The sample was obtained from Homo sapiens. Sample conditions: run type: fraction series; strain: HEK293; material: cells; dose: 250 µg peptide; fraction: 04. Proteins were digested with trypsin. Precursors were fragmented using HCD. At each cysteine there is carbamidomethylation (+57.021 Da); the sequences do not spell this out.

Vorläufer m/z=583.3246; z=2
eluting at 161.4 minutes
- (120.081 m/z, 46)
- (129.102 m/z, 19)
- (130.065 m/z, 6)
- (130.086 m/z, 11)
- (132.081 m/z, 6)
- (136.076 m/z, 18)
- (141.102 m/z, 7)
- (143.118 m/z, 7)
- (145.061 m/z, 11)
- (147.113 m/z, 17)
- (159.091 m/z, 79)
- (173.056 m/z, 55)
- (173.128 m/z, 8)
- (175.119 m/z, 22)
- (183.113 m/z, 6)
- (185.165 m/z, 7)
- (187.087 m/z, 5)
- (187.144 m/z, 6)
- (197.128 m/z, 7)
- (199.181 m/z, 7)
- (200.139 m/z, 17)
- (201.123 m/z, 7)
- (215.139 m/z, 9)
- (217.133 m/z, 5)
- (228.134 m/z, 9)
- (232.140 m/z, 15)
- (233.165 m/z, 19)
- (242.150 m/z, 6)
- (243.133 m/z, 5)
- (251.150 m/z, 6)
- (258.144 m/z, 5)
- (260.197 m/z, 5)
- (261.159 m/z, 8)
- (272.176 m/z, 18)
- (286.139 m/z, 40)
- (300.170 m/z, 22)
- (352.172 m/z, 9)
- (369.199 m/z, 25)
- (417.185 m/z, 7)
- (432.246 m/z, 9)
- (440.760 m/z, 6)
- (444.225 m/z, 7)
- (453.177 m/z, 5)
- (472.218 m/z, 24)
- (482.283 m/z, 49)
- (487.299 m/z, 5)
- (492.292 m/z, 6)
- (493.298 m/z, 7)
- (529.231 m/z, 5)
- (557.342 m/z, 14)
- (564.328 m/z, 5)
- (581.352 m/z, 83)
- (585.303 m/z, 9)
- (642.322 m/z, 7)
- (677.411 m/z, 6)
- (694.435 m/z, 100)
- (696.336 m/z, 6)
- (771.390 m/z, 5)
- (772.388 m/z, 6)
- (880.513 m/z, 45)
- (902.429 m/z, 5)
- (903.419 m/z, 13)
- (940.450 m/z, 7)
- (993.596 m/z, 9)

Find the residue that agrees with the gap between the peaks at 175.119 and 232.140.
The distance between the peaks is 57.021, which fits the residue mass of glycine (G), 57.021.

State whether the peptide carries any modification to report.
Affirmative: carbamylation on the N-terminus.

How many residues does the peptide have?
It contains 9 residues.

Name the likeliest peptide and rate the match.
{"(+43.01)-ELWLVIHGR": "firm, 99%"}

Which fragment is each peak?
145.061: a1, 159.091: imm. W, 173.056: b1, 175.119: y1, 232.140: y2, 251.150: int. IH, 258.144: a2, 272.176: int. LW-CO, 286.139: b2, 300.170: int. LW, 352.172: y3-NH3, 369.199: y3, 432.246: y7-NH3++, 440.760: y7++, 444.225: a3, 472.218: b3, 482.283: y4, 564.328: y5-NH3, 581.352: y5, 585.303: b4, 677.411: y6-NH3, 694.435: y6, 880.513: y7, 993.596: y8

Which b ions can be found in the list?
b1, b2, b3 and b4.

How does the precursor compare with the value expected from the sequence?
Since the calculated m/z is 583.3275, the error works out to -4.9 ppm.

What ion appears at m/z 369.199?
The peak at m/z 369.199 is y3: the last 3 residues (HGR), charge 1+.

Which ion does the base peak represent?
Ion: y6. m/z: 694.435. Corresponds to the last 6 residues (LVIHGR), charge 1+.